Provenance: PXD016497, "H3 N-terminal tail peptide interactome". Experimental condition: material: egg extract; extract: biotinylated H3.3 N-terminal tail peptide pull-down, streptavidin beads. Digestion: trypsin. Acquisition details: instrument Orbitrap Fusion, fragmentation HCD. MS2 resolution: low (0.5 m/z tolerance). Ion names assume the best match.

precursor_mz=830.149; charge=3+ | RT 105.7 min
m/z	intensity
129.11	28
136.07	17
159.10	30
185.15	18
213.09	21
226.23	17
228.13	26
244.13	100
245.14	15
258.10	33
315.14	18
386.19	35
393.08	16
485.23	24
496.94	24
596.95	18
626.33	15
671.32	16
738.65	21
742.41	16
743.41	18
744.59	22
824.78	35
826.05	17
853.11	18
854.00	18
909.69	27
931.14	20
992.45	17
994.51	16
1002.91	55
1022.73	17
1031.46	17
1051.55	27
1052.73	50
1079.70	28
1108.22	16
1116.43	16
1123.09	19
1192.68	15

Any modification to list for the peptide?
No reportable modification.

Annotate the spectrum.
244.13 (y2); 315.14 (y3); 742.41 (y7); 992.45 (y9); 496.94 (y9²⁺); 1079.70 (y10); 1192.68 (y11); 596.95 (y11²⁺); 853.11 (y16²⁺); 909.69 (y17²⁺); 1002.91 (y18²⁺); 1116.43 (y20²⁺); 744.59 (y20³⁺); 258.10 (b3); 386.19 (b4); 485.23 (b5); 671.32 (b6); 1031.46 (b19²⁺); 1123.09 (b21²⁺); 129.11 (y1-H2O); 159.10 (W immonium)

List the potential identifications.
SAVQVWLKDGIVLSHLINSLAPK (prob. 99%)